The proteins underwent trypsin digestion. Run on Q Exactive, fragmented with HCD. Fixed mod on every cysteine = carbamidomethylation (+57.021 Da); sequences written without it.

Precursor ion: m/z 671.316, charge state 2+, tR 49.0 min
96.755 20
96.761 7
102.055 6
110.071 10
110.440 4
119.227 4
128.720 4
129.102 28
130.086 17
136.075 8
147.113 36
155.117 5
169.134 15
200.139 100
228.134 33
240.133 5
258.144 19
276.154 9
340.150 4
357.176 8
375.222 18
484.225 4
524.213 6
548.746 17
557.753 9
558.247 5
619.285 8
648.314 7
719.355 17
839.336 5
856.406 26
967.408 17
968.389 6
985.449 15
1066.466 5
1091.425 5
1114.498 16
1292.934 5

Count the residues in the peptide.
Residue count: 12.

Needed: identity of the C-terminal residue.
That is lysine (K).

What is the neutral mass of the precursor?
Taking the proton mass 1.00728 off the m/z and then multiplying by 2 gives 1340.617 Da.

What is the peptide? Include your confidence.
NIEEHAASDVEK (99%)

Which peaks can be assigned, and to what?
102.055 [E immonium]; 110.071 [H immonium]; 129.102 [y1-H2O+]; 130.086 [y1-NH3+]; 147.113 [y1+]; 200.139 [a2+]; 228.134 [b2+]; 258.144 [y2-H2O+]; 276.154 [y2+]; 340.150 [b3-NH3+]; 357.176 [b3+]; 375.222 [y3+]; 484.225 [y9-H2O++]; 548.746 [y10-H2O++]; 557.753 [y10++]; 648.314 [y6+]; 719.355 [y7+]; 856.406 [y8+]; 967.408 [b9+]; 985.449 [y9+]; 1066.466 [b10+]; 1114.498 [y10+]

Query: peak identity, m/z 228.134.
Assignment for m/z 228.134: b2+, i.e. the first 2 residues (NI), charge 1+.

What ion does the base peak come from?
The peak at m/z 200.139 belongs to a2+, i.e. the first 2 residues (NI), charge 1+, minus CO.

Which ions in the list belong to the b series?
b2, b3, b9 and b10.

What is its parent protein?
Uncharacterized protein (TRIADDRAFT_35761, B3RU29, Trichoplax adhaerens), residues 105 to 116.